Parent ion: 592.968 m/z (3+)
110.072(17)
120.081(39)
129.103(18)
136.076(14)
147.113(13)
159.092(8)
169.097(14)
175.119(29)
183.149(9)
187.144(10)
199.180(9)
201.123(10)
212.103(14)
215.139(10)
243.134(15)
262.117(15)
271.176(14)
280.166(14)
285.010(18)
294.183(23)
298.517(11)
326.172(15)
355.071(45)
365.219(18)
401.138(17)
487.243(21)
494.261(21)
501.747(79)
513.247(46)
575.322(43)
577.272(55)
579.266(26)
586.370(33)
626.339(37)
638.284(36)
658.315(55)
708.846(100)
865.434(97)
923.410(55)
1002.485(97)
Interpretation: QTLEGFVHEELEAFK (0.90)
Modified residues: none
Bond coverage: 6 of 14
Peak identities: 110.072: imm H, 120.081: imm F, 129.103: y(1)-H2O, 147.113: y(1), 187.144: internal TL-CO, 212.103: b(2)-H2O, 215.139: internal TL, 243.134: internal LE, 294.183: y(2), 326.172: b(3)-NH3, 365.219: y(3), 494.261: y(4), 501.747: y(8)++, 513.247: internal FVHE, 577.272: b(10)-NH3++, 658.315: b(6)-H2O, 708.846: y(12)-H2O++, 865.434: y(7), 1002.485: y(8)

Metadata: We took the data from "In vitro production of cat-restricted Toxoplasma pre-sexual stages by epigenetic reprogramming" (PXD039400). Species listed for the study: Homo sapiens and Toxoplasma gondii RH. Sample details: strain: RH AP2XII-1 mAID / AP2XI-2 mAID; material: infected human foreskin fibroblast cells; genotype: AP2XII-1 and AP2XI-2 conditional double knockdown (auxin-inducible degron); treatment: indole-3-acetic acid (AP2 depletion); time: 48 h; medium: DMEM with 10% fetal bovine serum. enzyme=trypsin. Source instrument: Q Exactive HF.